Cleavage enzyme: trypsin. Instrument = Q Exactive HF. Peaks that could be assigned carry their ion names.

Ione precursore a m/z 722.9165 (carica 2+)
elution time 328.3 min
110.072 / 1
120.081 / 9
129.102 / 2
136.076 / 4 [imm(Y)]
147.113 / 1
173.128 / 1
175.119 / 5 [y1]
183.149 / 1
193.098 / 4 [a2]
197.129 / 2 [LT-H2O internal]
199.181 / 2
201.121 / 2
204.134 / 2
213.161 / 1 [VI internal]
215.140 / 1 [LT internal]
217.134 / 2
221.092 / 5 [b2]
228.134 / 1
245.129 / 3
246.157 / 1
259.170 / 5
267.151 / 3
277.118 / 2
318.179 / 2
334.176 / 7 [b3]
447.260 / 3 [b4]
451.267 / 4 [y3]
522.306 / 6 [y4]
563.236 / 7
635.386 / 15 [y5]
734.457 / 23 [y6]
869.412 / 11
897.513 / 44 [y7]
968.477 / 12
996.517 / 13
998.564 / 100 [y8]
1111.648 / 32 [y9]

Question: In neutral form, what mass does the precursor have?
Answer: Mass (neutral) 1443.818 Da, computed as (m/z − 1.00728) × 2.

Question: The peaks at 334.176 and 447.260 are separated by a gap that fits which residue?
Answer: Observed 113.084, residue mass 113.084, matched to leucine or isoleucine (L/I).

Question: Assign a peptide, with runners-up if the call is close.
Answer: GYLLTYVIAYIR [secure, 99%]

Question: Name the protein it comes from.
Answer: Alkyldihydroxyacetonephosphate synthase, peroxisomal (AGPS, O00116, Homo sapiens), residues 504 to 515.

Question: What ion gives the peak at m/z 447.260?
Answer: m/z 447.260 is due to b4, that is, the first 4 residues (GYLL), charge 1+.